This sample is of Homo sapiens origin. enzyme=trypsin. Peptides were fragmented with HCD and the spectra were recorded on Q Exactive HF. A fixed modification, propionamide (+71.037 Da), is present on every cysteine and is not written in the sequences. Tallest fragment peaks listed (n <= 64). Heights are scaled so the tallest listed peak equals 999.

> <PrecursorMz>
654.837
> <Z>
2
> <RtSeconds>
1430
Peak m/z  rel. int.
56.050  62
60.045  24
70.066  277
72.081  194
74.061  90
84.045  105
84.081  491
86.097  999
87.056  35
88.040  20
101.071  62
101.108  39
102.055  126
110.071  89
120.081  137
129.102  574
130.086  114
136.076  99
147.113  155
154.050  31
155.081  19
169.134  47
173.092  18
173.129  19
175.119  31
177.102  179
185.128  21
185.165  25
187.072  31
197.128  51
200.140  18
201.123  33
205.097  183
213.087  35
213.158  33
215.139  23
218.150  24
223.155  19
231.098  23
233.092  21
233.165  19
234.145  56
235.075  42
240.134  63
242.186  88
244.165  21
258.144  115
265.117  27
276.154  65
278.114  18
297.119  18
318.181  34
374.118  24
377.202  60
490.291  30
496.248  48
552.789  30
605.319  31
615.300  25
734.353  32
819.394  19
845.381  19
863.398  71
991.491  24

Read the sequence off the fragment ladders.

The 2+ precursor ion, m/z 654.837, has neutral mass 1307.659 Da.

y series, read from the C-terminus, beginning at water plus a proton (19.018):
y1 147.113: +128.095 = K
y2 276.154: +129.041 = E
y3 377.202: +101.048 = T
y4 490.291: +113.089 = L/I
y5 605.319: +115.028 = D
y6 734.353: +129.034 = E
y7 863.398: +129.045 = E
y8 991.491: +128.093 = K
End of the y ladder to MH+: 317.18 = an unresolved gap

The b-ion series, read from the N-terminus, with a start of 1.007 (one proton):
b2 205.097: +204.090 = possibly F + G (order not shown)
b3 318.181: +113.084 = L/I
b 819.394: +501.213 = an unresolved gap

From these steps alone: <gap 204.090>LKEEDLTEK. L = Leu or Ile.

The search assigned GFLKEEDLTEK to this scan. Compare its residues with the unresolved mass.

204.090: GF, 204.090 by calculation
The whole peptide comes to 1307.661 Da, against 1307.659 measured.

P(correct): 0.99
What each peak is: imm(T) = 74.06, imm(E-H2O) = 84.05, imm(K-NH3) = 84.08, imm(L/I) = 86.10, imm(D) = 88.04, imm(K) = 101.11, imm(E) = 102.06, imm(F) = 120.08, y1-H2O+ = 129.10, y1-NH3+ = 130.09, y1+ = 147.11, a2+ = 177.10, internal-LT-H2O = 197.13, b2+ = 205.10, internal-TE-H2O = 213.09, internal-LT = 215.14, internal-TE = 231.10, internal-LK = 242.19, y2-H2O+ = 258.14, y2+ = 276.15, b3+ = 318.18, internal-EED = 374.12, y3+ = 377.20, y4+ = 490.29, y8++ = 496.25, y9++ = 552.79, y5+ = 605.32, y6+ = 734.35, b7+ = 819.39, y7-H2O+ = 845.38, y7+ = 863.40, y8+ = 991.49